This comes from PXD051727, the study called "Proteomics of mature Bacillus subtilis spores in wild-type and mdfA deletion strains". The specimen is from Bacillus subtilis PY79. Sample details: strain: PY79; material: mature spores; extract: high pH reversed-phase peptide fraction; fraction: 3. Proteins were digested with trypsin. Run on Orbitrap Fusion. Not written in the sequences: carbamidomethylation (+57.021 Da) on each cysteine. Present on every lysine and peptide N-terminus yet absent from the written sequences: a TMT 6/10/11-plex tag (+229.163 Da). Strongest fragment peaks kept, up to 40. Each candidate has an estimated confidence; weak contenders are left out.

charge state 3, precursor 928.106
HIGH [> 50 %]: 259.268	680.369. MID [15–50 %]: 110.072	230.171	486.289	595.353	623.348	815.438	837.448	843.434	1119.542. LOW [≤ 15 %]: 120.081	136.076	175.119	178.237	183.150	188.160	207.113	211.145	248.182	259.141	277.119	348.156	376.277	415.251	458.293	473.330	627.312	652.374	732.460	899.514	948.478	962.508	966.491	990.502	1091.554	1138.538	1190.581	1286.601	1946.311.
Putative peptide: GAGAHGYFEAYGSFGDEPISTYTR, 99%
Modified residues: only the fixed ones
Explained intensity: 85%
Species: Bacillus subtilis
Residues the ladder does not order: G1-G3, Y11-F14, G15-D16, P18-I19, S20-T23
Fragment annotation: 175.119: y1 | 627.312: y5 | 837.448: y7 | 966.491: y8 | 1138.538: y10 | 415.251: b3 | 486.289: b4 | 623.348: b5 | 680.369: b6 | 843.434: b7 | 990.502: b8 | 1119.542: b9 | 1190.581: b10 | 259.141: y2-NH3 | 948.478: y8-H2O | 458.293: a4 | 595.353: a5 | 652.374: a6 | 815.438: a7 | 962.508: a8 | 1091.554: a9 | 183.150: internal-PI-CO | 211.145: internal-PI | 277.119: internal-FE | 348.156: internal-FEA | 110.072: imm. H | 120.081: imm. F | 136.076: imm. Y | 230.171: intact tag